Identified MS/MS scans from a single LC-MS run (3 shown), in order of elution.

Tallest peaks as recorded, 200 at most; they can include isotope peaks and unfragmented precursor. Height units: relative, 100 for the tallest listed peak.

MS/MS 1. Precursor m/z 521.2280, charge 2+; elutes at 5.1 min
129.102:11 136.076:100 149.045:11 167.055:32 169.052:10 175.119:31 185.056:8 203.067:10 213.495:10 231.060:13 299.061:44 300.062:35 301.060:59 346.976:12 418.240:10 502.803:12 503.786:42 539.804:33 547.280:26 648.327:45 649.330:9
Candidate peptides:
1. DDYTEKDR | high, 95%
Mods: none
Chemical formula: C42H64N12O19
Theoretical neutral mass: 1040.4411 Da
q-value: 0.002
Annotated peaks:
  136.076 imm(Y)
  175.119 y1
  203.067 a2
  231.060 b2
  418.240 y3
  547.280 y4
  648.327 y5
  649.330 y5 iso1

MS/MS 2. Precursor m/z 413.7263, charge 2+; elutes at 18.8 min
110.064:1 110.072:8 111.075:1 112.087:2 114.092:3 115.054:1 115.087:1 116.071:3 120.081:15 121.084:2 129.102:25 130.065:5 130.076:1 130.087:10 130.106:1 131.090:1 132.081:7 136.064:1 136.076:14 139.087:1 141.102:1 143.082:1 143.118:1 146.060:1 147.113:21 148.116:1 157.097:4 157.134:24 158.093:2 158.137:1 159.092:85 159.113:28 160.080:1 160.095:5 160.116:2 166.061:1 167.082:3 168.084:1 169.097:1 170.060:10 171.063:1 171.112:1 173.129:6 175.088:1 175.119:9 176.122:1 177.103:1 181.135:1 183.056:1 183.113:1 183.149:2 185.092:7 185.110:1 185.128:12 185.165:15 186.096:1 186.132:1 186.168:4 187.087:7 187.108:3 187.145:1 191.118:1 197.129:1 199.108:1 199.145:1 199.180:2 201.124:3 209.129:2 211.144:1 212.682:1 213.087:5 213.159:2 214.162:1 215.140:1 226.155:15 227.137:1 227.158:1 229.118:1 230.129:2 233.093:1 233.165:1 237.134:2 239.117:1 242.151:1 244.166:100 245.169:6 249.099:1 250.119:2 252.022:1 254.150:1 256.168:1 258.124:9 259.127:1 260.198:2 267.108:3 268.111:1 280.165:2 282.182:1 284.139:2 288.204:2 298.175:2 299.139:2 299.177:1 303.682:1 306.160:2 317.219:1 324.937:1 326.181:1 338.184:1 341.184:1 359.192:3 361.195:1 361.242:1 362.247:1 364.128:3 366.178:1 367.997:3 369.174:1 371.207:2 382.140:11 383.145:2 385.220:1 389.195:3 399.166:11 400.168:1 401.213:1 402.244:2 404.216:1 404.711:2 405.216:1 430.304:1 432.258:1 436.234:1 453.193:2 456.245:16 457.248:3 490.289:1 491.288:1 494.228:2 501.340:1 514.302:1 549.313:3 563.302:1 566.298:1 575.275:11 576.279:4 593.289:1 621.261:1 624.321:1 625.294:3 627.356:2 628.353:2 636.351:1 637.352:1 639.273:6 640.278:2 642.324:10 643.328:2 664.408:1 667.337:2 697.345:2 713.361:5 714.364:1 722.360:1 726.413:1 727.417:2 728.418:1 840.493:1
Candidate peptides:
1. LAWPDPK | high, 95%
Mods: none
Chemical formula: C40H59N9O10
Theoretical neutral mass: 825.4385 Da
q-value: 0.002
Annotated peaks:
  129.102 y1-H2O
  130.087 y1-NH3
  131.090 y1-NH3 iso1
  147.113 y1
  148.116 y1 iso1
  157.134 a2
  158.137 a2 iso1
  159.092 imm(W)
  160.095 imm(W) iso1
  185.092 int(PD-CO)
  185.128 b2
  186.132 b2 iso1
  213.087 int(PD)
  226.155 y2-H2O
  227.137 y2-NH3
  227.158 y2-H2O iso1
  230.129 int(AW-CO)
  244.166 y2
  245.169 y2 iso1
  258.124 int(AW)
  259.127 int(AW) iso1
  284.139 int(WP)
  341.184 y3-H2O
  359.192 y3
  371.207 b3
  399.166 int(WPD)
  400.168 int(WPD) iso1
  456.245 y4
  457.248 y4 iso1
  625.294 y5-NH3
  642.324 y5
  643.328 y5 iso1
  713.361 y6
  714.364 y6 iso1

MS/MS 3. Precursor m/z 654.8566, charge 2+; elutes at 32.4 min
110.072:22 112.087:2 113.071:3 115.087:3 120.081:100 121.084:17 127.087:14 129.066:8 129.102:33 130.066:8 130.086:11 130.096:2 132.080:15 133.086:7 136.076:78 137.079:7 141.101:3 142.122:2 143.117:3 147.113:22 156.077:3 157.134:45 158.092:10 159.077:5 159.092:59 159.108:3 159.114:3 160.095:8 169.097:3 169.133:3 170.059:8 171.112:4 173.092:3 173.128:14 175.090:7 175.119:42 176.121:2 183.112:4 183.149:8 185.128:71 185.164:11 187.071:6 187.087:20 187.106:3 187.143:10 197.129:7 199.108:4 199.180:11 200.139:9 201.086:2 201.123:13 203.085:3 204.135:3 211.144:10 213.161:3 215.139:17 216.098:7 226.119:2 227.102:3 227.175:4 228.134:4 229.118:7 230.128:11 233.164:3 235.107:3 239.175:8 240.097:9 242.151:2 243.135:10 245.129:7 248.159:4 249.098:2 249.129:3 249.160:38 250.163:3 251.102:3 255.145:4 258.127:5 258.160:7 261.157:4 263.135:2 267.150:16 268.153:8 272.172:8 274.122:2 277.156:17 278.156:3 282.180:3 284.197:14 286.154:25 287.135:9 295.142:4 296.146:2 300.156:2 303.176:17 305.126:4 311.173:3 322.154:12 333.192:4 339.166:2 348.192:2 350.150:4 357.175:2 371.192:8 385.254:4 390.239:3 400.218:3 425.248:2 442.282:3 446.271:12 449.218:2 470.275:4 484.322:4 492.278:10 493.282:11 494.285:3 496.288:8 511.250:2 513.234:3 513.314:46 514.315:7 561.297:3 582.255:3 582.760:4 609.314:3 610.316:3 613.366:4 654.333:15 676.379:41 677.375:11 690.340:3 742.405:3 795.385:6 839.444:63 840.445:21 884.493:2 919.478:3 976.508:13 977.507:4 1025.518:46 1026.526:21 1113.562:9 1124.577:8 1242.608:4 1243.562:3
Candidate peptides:
1. ALVWYYPLAGR | high, 95%
Mods: none
Chemical formula: C65H93N15O14
Theoretical neutral mass: 1307.7026 Da
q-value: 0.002
Annotated peaks:
  112.087 imm(R-NH3)
  129.066 int(AG)
  136.076 imm(Y)
  137.079 imm(Y) iso1
  157.134 a2
  158.092 y1-NH3
  159.092 imm(W)
  160.095 imm(W) iso1
  175.119 y1
  176.121 y1 iso1
  183.149 int(PL-CO)
  185.128 b2
  185.164 int(LV-CO)
  211.144 int(PL)
  213.161 int(LV)
  242.151 int(LAG)
  282.180 int(PLA)
  284.197 b3
  286.154 y3-NH3
  303.176 y3
  322.154 int(WY-CO)
  350.150 int(WY)
  442.282 a4
  449.218 int(VWY)
  470.275 b4
  496.288 y5-NH3
  513.314 y5
  514.315 y5 iso1
  676.379 y6
  839.444 y7
  840.445 y7 iso1
  1025.518 y8
  1026.526 y8 iso1
  1124.577 y9

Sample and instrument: Digestion: trypsin. MS used: Q Exactive.